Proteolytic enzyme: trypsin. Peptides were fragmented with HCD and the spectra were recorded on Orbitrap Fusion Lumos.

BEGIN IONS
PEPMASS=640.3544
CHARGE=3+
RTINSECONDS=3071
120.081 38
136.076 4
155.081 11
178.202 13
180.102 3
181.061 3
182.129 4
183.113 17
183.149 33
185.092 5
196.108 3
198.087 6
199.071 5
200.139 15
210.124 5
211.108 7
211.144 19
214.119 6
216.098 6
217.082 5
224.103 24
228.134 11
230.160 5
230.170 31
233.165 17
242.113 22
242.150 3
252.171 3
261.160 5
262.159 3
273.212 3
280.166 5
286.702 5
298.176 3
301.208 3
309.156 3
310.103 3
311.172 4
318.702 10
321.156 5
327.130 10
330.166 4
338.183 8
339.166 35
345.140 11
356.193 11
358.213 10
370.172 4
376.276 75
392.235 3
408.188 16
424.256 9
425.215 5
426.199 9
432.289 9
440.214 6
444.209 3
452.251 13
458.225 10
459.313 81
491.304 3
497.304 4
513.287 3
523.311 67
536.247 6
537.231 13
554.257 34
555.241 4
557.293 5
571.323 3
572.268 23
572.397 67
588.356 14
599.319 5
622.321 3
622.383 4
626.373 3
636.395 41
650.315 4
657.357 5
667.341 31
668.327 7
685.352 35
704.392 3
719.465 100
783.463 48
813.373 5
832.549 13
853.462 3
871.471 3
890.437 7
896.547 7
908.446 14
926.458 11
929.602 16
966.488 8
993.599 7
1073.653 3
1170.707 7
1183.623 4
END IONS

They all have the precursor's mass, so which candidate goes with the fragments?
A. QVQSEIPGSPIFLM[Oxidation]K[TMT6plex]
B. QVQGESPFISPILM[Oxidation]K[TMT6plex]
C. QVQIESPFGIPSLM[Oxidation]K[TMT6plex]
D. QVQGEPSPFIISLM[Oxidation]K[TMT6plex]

A (QVQSEIPGSPIFLM[Oxidation]K[TMT6plex]).

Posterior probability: 99%
Fragment ions: 120.08 [imm(F)]; 155.08 [PG internal]; 183.15 [IP-CO internal]; 185.09 [SP internal]; 198.09 [QS-H2O internal]; 199.07 [SE-H2O internal]; 200.14 [a(2)]; 210.12 [b(2)-H2O]; 211.11 [b(2)-NH3]; 211.14 [IP internal]; 216.10 [QS internal]; 217.08 [SE internal]; 224.10 [PGS-H2O internal]; 228.13 [b(2)]; 230.16 [y(2)-CH4SO^2]; 230.17 [tag ion]; 233.17 [IF-CO internal]; 242.11 [PGS internal]; 261.16 [IF internal]; 262.16 [y(2)^2]; 280.17 [SPI-H2O internal]; 286.70 [y(3)-CH4SO^2]; 298.18 [SPI internal]; 318.70 [y(3)^2]; 327.13 [QSE-H2O internal]; 330.17 [SEI internal]; 338.18 [b(3)-H2O]; 339.17 [b(3)-NH3]; 345.14 [QSE internal]; 356.19 [b(3)]; 358.21 [PIF internal]; 376.28 [y(1)]; 392.24 [y(4)^2]; 425.22 [b(4)-H2O]; 426.20 [b(4)-NH3]; 444.21 [VQSE internal]; 452.25 [PGSPI internal]; 458.23 [QSEI internal]; 459.31 [y(2)-CH4SO]; 497.30 [y(6)^2]; 523.31 [y(2)]; 554.26 [b(5)-H2O]; 555.24 [b(5)-NH3]; 572.27 [b(5)]; 572.40 [y(3)-CH4SO]; 599.32 [PGSPIF internal]; 636.40 [y(3)]; 657.36 [a(6)]; 667.34 [b(6)-H2O]; 668.33 [b(6)-NH3]; 685.35 [b(6)]; 719.47 [y(4)-CH4SO]; 783.46 [y(4)]; 832.55 [y(5)-CH4SO]; 896.55 [y(5)]; 908.45 [b(9)-H2O]; 926.46 [b(9)]; 929.60 [y(6)-CH4SO]; 993.60 [y(6)]; 1073.65 [y(8)-CH4SO]; 1170.71 [y(9)-CH4SO]